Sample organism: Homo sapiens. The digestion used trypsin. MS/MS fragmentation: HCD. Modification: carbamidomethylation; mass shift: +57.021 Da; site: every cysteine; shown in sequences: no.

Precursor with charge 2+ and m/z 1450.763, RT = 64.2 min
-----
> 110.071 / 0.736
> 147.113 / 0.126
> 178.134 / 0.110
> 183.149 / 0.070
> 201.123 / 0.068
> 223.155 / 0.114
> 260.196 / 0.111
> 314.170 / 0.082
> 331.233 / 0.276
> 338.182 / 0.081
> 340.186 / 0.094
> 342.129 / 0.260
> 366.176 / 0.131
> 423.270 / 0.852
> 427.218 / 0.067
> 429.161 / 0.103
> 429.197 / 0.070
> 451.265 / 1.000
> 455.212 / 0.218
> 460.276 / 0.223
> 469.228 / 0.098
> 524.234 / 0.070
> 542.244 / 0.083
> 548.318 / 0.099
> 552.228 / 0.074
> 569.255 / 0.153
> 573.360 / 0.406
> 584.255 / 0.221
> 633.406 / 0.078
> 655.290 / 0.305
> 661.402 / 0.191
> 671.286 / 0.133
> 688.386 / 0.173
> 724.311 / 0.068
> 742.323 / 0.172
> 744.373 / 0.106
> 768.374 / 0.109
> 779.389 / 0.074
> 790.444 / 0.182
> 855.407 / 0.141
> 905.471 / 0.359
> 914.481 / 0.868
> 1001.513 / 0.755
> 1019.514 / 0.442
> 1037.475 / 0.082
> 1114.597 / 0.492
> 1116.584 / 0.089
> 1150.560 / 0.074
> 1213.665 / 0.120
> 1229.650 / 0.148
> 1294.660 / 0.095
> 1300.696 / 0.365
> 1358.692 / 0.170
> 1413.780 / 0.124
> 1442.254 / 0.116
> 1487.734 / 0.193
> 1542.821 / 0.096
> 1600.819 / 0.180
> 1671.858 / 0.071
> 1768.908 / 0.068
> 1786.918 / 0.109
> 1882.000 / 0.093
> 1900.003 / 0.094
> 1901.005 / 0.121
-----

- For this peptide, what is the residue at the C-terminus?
  The residue is lysine (K).

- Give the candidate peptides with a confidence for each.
  ISLHPIEDNPIEEISVLSPEDLEAIK [confident, 99%]

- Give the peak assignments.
  147.113: y1 +K
260.196: y2 +I
331.233: y3 +A
460.276: y4 +E
573.360: y5 +L
688.386: y6 +D
914.481: y8 +PE
1001.513: y9 +S
1114.597: y10 +L
1213.665: y11 +V
1300.696: y12 +S
1413.780: y13 +I
1542.821: y14 +E
1671.858: y15 +E
1882.000: y17 +PI
201.123: b2 +IS
451.265: b4 +LH
548.318: b5 +P
661.402: b6 +I
790.444: b7 +E
905.471: b8 +D
1019.514: b9 +N
1229.650: b11 +PI
1358.692: b12 +E
1487.734: b13 +E
744.373: b13++
1600.819: b14 +I
1786.918: b16 +SV
1900.003: b17 +L
1768.908: b16-H2O
423.270: a4
633.406: a6
1442.254: p-NH3++
314.170: internal-LEA
338.182: internal-SLH
340.186: internal-PIE
342.129: internal-PED
427.218: internal-LSPE
429.161: internal-SPED
429.197: internal-DLEA
455.212: internal-PIED
469.228: internal-PIEE
569.255: internal-PIEDN
584.255: internal-PEDLE
655.290: internal-PEDLEA
110.071: imm H
1901.005: b17 isotope

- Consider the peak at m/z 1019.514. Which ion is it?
  The peak at m/z 1019.514 is the ion b9, which here means the first 9 residues (ISLHPIEDN), charge 1+.

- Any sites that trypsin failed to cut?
  None present.

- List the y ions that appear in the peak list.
  y1, y2, y3, y4, y5, y6, y8, y9, y10, y11, y12, y13, y14, y15 and y17.

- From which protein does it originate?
  Structural maintenance of chromosomes protein 4 (SMC4, Q9NTJ3), residues 1042 to 1067.